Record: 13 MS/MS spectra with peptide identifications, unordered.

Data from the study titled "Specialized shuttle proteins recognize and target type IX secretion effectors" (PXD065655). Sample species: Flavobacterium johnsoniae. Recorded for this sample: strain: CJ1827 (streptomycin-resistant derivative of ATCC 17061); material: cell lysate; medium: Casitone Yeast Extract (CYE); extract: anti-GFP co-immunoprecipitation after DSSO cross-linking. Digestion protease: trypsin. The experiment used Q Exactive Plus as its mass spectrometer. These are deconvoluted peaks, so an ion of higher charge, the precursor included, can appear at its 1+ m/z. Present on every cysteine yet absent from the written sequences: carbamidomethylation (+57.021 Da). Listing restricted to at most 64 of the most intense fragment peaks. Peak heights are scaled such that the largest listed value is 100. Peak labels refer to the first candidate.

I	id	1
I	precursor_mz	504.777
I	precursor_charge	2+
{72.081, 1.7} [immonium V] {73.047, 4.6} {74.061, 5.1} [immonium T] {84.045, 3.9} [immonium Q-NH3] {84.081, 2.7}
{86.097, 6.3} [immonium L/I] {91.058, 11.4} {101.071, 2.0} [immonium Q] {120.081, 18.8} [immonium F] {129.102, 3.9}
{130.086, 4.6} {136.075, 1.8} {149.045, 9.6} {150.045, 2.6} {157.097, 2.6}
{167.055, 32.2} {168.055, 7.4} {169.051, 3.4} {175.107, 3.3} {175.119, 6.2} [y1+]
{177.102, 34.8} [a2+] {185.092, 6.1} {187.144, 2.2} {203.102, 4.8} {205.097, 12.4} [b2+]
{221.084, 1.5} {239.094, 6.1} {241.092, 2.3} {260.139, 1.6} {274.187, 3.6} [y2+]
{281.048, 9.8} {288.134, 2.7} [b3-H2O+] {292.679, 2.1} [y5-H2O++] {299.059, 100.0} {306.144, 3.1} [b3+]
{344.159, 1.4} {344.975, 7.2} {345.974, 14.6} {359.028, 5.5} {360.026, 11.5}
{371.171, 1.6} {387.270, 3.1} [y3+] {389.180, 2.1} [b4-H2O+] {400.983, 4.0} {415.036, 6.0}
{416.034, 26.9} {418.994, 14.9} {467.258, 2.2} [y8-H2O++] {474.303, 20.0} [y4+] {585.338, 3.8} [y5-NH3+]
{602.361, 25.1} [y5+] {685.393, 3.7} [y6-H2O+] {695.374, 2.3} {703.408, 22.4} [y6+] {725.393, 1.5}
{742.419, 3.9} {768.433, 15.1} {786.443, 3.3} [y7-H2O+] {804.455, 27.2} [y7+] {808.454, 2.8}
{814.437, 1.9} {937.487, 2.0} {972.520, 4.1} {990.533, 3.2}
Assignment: GFTTQSLVR
Posterior probability: 99%
Next best: -
PTMs: none
Bond coverage: 7 of 8
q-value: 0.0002
Precursor neutral mass: 1007.539 Da

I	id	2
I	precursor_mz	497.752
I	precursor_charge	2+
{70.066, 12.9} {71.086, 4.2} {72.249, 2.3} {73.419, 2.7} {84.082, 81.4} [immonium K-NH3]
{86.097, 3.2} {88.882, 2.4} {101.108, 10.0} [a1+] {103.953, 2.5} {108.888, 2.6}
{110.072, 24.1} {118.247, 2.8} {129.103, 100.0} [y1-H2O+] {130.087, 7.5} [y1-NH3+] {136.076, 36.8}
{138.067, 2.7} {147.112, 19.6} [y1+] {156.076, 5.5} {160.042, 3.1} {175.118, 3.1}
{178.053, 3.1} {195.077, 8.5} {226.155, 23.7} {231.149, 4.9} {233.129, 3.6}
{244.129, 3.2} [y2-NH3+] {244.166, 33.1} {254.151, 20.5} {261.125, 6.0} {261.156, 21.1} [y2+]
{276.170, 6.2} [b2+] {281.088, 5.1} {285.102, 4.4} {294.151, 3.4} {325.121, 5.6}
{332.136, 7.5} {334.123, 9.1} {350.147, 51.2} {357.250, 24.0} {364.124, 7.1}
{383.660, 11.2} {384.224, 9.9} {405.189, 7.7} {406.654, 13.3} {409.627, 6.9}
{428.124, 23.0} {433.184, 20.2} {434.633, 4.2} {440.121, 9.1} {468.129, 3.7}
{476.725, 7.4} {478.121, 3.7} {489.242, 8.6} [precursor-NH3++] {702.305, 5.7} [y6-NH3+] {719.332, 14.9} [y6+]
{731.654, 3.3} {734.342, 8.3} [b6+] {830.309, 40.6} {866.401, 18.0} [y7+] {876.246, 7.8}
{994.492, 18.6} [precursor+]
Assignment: KFTNQDNK
Posterior probability: 90%
Next best: -
PTMs: none
Bond coverage: 4 of 7
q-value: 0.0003
Precursor neutral mass: 993.489 Da

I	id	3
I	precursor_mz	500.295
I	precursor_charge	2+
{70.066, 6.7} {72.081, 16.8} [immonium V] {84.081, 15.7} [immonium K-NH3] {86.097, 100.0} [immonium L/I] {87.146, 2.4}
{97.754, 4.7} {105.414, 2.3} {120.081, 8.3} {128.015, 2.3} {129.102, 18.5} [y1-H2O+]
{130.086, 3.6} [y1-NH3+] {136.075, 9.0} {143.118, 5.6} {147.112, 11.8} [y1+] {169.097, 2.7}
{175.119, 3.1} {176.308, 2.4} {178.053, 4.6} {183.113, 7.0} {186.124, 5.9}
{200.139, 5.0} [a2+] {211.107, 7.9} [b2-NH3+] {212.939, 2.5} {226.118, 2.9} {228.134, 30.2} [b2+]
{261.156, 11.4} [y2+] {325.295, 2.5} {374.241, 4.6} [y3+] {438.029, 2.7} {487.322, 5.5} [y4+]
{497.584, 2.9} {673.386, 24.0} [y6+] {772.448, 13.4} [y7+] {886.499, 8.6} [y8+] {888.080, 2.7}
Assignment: INVGEILNK
Posterior probability: 99%
Next best: -
PTMs: none
Bond coverage: 7 of 8
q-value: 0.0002
Precursor neutral mass: 998.575 Da

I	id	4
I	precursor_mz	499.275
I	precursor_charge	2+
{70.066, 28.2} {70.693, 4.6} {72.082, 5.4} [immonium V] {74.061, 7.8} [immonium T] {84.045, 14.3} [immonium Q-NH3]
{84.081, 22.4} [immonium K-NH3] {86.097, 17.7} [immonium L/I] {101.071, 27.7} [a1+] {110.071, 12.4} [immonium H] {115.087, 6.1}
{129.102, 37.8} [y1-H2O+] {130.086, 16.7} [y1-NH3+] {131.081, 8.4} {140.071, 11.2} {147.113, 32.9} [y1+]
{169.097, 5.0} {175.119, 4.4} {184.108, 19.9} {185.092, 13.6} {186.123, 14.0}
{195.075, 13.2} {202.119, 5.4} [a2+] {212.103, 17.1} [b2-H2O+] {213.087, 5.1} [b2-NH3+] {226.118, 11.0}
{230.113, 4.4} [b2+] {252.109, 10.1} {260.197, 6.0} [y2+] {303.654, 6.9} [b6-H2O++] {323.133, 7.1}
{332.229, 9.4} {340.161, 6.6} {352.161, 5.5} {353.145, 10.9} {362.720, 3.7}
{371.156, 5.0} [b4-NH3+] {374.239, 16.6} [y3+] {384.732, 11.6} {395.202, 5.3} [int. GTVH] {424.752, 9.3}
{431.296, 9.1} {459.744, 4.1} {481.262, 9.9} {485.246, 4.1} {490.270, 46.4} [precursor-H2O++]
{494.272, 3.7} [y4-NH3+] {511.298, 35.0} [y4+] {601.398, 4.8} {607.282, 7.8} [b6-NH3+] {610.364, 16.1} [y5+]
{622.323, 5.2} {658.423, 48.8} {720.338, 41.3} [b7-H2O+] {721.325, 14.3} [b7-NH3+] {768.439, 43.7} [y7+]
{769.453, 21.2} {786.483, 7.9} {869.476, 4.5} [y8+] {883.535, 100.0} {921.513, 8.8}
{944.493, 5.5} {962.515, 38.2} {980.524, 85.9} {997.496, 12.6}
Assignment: QTGTVHNLK
Posterior probability: 99%
Next best: -
PTMs: none
Bond coverage: 7 of 8
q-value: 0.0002
Precursor neutral mass: 996.535 Da

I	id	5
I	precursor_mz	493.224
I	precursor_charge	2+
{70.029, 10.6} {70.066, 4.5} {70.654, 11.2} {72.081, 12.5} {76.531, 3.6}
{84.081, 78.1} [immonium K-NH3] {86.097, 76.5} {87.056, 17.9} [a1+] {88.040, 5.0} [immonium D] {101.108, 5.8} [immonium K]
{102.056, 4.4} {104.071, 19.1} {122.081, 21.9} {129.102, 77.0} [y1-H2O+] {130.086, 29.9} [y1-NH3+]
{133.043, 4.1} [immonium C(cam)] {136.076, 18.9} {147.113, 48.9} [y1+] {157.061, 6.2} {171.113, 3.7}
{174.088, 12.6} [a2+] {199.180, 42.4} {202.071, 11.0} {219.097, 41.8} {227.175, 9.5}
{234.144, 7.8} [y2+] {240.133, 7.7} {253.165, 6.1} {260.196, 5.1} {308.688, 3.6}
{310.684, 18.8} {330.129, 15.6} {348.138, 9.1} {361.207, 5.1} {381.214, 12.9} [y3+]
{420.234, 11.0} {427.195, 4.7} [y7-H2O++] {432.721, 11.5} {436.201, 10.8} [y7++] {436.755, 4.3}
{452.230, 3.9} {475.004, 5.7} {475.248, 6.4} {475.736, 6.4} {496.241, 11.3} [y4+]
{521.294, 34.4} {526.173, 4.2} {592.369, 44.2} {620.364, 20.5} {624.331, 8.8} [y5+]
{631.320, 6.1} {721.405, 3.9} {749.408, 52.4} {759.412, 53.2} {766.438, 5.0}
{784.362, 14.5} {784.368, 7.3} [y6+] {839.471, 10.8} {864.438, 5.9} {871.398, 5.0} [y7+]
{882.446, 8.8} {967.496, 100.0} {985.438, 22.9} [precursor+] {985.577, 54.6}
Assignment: NSCKDFSK
Posterior probability: 90%
Next best: -
PTMs: only the fixed ones
Bond coverage: 7 of 7
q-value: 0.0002
Precursor neutral mass: 984.433 Da

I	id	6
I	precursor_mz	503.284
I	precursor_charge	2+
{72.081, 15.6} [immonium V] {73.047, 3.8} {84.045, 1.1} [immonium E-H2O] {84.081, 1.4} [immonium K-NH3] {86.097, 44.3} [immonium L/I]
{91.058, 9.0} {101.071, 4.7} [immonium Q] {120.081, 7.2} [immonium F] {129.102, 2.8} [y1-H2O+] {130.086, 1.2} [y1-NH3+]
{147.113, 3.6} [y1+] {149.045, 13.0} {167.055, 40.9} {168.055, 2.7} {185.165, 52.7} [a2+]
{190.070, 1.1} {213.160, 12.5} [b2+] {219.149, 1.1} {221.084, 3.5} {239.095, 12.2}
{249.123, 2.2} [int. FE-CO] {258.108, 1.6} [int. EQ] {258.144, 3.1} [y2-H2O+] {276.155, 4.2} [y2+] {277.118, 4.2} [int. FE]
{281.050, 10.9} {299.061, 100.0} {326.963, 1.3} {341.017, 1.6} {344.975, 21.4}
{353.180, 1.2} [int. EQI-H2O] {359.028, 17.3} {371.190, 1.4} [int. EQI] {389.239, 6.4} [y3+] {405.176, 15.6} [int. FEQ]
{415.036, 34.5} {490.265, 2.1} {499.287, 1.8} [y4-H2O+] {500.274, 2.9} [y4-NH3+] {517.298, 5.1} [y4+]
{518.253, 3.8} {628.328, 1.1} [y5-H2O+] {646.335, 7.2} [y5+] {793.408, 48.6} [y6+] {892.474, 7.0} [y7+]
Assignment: LVFEQIEK
Posterior probability: 99%
Next best: -
PTMs: none
Bond coverage: 7 of 7
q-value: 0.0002
Precursor neutral mass: 1004.553 Da

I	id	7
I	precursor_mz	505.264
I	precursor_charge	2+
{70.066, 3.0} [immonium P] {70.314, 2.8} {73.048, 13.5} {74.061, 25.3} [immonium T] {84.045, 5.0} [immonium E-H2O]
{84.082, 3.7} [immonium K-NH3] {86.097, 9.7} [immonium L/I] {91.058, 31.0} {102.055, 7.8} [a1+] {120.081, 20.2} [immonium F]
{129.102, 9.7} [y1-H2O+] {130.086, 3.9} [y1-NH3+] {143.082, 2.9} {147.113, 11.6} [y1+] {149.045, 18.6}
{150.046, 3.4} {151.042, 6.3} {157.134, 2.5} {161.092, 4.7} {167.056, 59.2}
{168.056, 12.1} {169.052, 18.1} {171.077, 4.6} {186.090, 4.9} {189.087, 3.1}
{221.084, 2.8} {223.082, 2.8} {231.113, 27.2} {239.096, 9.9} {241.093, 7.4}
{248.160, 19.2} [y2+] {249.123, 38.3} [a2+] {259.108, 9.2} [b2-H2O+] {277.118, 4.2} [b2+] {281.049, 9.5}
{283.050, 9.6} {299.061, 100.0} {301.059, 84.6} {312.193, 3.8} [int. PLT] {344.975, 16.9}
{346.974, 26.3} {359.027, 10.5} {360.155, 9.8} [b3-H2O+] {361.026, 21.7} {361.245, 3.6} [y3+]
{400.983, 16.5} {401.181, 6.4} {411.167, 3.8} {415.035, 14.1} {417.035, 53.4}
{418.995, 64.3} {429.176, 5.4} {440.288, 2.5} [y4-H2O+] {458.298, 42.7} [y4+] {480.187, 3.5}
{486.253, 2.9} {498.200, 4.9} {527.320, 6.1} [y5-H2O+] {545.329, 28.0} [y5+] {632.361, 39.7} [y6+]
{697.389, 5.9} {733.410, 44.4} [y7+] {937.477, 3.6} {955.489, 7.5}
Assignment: EFTSSPLTK
Posterior probability: 99%
Next best: -
PTMs: none
Bond coverage: 7 of 8
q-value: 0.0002
Precursor neutral mass: 1008.513 Da

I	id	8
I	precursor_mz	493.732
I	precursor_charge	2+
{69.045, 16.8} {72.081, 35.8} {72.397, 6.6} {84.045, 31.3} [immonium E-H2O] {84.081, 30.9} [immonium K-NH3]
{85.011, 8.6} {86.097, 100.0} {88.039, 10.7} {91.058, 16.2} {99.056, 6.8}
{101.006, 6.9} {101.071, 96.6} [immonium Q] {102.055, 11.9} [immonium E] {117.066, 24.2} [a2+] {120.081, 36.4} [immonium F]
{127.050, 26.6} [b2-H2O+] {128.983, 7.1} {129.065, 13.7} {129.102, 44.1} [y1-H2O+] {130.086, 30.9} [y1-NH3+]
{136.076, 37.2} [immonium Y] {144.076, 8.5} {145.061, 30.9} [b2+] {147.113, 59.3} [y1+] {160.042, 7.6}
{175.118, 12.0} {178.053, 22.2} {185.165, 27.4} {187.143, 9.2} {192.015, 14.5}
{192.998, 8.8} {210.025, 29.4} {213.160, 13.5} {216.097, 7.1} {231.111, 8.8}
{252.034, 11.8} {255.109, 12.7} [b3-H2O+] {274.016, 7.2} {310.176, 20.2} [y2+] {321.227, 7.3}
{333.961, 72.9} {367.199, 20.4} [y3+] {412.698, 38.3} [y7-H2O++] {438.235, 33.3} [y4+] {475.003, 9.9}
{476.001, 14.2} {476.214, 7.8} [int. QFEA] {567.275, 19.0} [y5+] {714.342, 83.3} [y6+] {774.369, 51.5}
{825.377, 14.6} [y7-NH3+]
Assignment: GSQFEAGYK
Posterior probability: 99%
Next best: -
PTMs: none
Bond coverage: 7 of 8
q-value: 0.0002
Precursor neutral mass: 985.449 Da

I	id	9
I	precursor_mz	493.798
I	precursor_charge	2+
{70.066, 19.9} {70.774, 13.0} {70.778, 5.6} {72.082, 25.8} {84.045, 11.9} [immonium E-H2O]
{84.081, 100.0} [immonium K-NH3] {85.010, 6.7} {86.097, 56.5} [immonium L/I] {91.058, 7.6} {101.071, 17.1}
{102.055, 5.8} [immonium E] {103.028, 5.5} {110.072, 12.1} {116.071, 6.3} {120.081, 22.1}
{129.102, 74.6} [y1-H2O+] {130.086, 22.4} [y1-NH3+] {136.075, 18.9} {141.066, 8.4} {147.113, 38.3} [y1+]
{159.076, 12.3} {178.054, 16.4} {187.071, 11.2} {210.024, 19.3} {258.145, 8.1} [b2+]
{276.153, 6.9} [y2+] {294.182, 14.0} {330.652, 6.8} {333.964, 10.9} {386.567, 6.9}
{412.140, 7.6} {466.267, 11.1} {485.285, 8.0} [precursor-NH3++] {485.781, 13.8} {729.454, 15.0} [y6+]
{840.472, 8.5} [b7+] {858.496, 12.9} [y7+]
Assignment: KEINLLEK
Posterior probability: 95%
Next best: -
PTMs: none
Bond coverage: 4 of 7
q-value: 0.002
Precursor neutral mass: 985.581 Da

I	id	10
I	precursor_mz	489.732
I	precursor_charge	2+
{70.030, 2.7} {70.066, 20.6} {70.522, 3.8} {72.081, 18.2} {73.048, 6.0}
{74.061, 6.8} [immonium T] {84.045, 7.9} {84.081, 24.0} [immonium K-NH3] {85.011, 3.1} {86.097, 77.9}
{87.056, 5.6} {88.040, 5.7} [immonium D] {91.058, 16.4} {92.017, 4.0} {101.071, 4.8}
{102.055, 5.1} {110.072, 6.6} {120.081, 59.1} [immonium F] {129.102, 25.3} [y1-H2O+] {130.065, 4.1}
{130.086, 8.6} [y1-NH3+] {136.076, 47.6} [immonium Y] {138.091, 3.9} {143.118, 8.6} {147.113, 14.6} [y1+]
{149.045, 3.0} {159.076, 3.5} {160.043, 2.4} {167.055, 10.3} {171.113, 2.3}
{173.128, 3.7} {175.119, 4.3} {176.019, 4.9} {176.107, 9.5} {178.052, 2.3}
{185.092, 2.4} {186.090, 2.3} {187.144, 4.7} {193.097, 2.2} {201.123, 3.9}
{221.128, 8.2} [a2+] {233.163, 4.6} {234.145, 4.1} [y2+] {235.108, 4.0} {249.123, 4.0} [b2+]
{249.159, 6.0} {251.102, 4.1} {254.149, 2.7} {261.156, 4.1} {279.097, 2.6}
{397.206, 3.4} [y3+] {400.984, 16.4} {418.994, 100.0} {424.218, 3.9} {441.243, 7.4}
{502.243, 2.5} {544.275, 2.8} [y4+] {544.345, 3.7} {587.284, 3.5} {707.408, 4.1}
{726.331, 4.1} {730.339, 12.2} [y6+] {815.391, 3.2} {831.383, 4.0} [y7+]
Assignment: FTADFYSK
Posterior probability: 99%
Next best: -
PTMs: none
Bond coverage: 6 of 7
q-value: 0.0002
Precursor neutral mass: 977.449 Da

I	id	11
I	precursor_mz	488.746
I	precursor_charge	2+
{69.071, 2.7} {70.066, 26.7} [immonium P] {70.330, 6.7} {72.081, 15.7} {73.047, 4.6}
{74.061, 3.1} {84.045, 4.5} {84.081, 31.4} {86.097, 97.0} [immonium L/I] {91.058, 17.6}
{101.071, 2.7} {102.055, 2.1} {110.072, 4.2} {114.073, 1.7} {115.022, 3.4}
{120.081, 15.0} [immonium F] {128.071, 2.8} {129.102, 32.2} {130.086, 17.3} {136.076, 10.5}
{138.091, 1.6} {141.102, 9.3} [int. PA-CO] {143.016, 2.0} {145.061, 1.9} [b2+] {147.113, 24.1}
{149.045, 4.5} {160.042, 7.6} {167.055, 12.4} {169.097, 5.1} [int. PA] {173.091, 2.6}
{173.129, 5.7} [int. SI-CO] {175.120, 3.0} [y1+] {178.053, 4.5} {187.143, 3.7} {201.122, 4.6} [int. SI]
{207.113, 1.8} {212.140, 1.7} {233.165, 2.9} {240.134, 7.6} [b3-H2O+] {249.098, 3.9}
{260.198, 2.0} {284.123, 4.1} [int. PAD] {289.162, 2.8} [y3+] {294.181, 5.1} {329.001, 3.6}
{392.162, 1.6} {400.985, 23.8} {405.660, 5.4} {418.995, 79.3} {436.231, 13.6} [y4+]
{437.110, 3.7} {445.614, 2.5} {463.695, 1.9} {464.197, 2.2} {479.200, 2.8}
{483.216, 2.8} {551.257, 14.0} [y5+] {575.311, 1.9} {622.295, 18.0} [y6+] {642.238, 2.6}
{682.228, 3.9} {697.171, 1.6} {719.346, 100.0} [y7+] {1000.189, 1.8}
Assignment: GSIPADFGGR
Posterior probability: 99%
Next best: -
PTMs: none
Bond coverage: 7 of 9
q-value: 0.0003
Precursor neutral mass: 975.477 Da

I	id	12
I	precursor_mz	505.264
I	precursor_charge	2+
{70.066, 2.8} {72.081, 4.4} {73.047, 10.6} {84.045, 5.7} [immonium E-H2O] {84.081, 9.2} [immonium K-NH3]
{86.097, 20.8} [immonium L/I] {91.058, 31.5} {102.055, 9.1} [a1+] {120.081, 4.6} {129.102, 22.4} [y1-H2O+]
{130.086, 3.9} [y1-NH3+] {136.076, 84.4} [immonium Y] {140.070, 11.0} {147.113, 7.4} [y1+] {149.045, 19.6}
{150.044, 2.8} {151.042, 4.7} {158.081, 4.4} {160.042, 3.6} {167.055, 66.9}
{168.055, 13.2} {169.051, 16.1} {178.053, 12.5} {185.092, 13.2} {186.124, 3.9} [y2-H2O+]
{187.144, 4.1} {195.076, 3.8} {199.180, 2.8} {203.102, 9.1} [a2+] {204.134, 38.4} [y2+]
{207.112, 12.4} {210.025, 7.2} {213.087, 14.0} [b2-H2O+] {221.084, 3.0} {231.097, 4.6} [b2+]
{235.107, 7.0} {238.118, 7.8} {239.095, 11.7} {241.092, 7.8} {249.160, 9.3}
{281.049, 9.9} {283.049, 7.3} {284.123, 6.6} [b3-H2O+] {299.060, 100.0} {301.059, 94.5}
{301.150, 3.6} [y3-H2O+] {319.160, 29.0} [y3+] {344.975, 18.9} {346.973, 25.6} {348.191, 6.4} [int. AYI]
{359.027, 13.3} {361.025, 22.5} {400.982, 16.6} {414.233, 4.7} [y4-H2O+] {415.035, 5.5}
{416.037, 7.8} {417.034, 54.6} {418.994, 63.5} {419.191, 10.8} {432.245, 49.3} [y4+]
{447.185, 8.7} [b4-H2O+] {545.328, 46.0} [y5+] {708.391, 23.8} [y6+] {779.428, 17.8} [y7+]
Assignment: ETAYILDGK
Posterior probability: 99%
Next best: -
PTMs: none
Bond coverage: 7 of 8
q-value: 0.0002
Precursor neutral mass: 1008.513 Da

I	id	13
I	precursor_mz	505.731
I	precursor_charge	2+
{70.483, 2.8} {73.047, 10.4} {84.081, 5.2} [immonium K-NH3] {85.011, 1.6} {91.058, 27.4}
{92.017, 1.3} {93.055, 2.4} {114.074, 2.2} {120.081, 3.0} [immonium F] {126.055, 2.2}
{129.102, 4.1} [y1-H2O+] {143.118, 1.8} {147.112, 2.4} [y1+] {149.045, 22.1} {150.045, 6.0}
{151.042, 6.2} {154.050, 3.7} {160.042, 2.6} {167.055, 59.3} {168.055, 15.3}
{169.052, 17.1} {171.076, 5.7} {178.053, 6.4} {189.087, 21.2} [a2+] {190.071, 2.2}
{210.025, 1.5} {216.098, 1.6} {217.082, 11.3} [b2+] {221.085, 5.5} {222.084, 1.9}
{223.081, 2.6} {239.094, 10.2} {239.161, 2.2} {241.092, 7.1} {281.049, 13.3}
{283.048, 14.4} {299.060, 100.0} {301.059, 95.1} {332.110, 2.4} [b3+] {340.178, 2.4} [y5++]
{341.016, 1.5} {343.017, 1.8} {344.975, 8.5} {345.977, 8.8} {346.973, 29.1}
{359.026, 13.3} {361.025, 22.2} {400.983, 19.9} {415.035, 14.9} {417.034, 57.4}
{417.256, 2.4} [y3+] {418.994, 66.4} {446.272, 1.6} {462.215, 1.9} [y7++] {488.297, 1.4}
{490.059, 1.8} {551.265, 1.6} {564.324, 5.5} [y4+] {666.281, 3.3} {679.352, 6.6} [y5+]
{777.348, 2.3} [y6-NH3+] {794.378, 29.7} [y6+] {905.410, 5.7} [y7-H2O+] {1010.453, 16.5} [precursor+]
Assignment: SEDDFNRK
Posterior probability: 90%
Next best: -
PTMs: none
Bond coverage: 6 of 7
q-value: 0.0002
Precursor neutral mass: 1009.447 Da